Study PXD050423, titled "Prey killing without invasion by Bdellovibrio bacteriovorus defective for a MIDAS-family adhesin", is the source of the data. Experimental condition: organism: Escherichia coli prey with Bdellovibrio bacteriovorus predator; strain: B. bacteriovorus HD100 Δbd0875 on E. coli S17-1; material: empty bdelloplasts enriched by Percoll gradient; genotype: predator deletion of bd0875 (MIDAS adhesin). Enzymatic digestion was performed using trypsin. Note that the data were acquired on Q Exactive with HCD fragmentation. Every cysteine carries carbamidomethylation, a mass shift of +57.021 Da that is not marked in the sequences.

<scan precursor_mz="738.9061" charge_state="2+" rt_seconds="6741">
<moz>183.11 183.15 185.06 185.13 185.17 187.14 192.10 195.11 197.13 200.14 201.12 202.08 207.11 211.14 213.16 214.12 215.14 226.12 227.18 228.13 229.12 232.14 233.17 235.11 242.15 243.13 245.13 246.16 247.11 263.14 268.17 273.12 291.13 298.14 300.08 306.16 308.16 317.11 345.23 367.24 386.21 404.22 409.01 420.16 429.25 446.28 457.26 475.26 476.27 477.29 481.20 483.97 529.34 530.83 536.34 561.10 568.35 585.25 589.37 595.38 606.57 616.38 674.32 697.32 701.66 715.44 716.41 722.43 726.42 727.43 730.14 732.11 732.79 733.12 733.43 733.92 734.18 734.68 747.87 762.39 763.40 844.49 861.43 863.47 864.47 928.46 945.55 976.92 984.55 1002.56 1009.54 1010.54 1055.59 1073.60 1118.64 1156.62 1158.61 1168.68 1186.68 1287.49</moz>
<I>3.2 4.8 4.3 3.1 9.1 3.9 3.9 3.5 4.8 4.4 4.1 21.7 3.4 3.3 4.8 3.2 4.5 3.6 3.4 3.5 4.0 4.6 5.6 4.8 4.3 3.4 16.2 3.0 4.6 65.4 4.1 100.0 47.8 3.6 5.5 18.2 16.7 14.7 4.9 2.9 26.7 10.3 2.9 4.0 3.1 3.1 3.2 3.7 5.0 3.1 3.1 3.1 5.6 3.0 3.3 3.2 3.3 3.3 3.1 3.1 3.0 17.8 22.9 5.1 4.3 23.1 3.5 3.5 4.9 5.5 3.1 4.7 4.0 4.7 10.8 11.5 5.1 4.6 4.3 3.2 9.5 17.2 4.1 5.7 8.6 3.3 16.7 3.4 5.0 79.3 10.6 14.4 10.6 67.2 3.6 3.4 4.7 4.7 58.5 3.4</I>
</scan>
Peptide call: (+26)-YTLAGTEVSALLGR
Certainty: leaning
Precursor neutral mass: 1475.798 Da
What each peak is: internal-LA (185.13), internal-TL-CO (187.14), internal-TL-H2O (197.13), internal-EV-CO (201.12), internal-TL (215.14), internal-LL (227.18), internal-EV (229.12), y2 (232.14), internal-LAG (242.15), a2 (263.14), b2-H2O (273.12), b2 (291.13), y3 (345.23), b3-H2O (386.21), b3 (404.22), b4 (475.26), y5 (529.34), y6 (616.38), y7 (715.44), y8 (844.49), y10-H2O (984.55), y10 (1002.56), y11-H2O (1055.59), y11 (1073.60), y12-H2O (1168.68), y12 (1186.68)